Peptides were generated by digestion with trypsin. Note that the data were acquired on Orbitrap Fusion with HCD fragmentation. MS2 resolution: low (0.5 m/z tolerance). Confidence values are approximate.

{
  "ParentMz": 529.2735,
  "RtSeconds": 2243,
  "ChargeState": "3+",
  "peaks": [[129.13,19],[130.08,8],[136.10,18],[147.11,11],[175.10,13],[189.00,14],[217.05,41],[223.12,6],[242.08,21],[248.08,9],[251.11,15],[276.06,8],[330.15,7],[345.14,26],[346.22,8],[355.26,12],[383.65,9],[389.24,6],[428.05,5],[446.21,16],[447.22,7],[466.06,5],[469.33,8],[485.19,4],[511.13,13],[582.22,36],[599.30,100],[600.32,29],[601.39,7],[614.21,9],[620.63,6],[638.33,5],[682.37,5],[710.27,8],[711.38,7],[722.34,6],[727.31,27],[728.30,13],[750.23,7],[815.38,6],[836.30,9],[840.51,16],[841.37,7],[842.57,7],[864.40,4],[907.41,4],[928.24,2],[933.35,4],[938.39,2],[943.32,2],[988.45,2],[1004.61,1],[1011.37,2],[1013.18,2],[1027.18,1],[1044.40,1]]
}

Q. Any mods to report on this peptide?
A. Negative.

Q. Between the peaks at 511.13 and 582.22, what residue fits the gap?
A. The gap equals 71.09 and corresponds to alanine (A), which has a residue mass of 71.04.

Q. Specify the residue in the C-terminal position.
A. Residue: lysine (K).

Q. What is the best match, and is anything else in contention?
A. HLMEAPANYITPTK
Estimated probability: 0.99

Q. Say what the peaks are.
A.
m/z 129.13: y1-H2O
m/z 136.10: Imm-Y
m/z 147.11: y1
m/z 223.12: a2
m/z 248.08: y2
m/z 251.11: b2
m/z 345.14: y3
m/z 446.21: y4
m/z 447.22: y4 isotope
m/z 511.13: b4
m/z 582.22: b5
m/z 722.34: y6
m/z 750.23: b7
m/z 836.30: y7
m/z 864.40: b8
m/z 907.41: y8
m/z 1004.61: y9

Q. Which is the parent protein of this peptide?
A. Cytosol aminopeptidase (lap3.L, A0A974I2Y8), residues 200 to 213.

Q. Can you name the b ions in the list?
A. b2, b4, b5, b7 and b8.

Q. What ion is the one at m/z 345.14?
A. Peak m/z 345.14 -> y3: the last 3 residues (PTK), charge 1+.